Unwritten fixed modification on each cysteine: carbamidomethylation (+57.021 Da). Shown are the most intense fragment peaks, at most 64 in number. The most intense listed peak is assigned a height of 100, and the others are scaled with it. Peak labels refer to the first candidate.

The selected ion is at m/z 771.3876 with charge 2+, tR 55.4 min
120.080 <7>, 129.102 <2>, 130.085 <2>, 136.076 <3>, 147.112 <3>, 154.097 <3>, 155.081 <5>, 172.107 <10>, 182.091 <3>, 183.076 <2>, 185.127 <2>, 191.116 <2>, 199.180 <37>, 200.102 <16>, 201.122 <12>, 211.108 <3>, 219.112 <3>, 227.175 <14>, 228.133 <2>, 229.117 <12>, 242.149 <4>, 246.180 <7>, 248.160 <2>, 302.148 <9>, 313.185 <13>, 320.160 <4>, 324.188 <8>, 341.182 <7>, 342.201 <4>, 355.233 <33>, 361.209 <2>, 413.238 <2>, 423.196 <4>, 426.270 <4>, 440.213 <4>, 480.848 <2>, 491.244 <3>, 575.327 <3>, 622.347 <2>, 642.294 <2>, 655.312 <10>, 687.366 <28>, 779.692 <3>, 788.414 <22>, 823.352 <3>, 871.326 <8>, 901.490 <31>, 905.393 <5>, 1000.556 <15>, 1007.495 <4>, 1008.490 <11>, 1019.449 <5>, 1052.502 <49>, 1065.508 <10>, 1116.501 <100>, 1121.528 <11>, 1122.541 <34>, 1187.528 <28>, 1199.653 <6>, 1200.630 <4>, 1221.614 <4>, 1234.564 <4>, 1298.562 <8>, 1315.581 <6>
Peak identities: 120.080: imm(F); 129.102: y1-H2O; 130.085: y1-NH3; 136.076: imm(Y); 147.112: y1; 172.107: int(QA-CO); 199.180: a2; 200.102: int(QA); 227.175: b2; 242.149: int(IQ); 246.180: y2; 313.185: int(IQA); 355.233: b3; 361.209: y3; 426.270: b4; 655.312: y5; 1019.449: y8; 1052.502: y9-CH4SO; 1116.501: y9; 1187.528: y10; 1298.562: y11-NH3; 1315.581: y11
Call: LIQAPNSYFM(ox)DVK, probability 99%
Calculated monoisotopic mass: 1540.7596 Da
Mass error: +0.7 ppm
Matched intensity: 54%
Stretches of unproven order: N6-Y8, F9-M10
Probable co-eluting peptide: EVLAQVITPVQDTK [z=2] - 229.117: b2; 248.160: y2; 342.201: b3; 413.238: b4; 491.244: y4; 687.366: y6; 788.414: y7; 901.490: y8; 1199.653: y11

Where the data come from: Taxon: Paramecium tetraurelia. The proteins were cleaved with trypsin. The mass spectrometer used for acquisition was timsTOF Pro 2.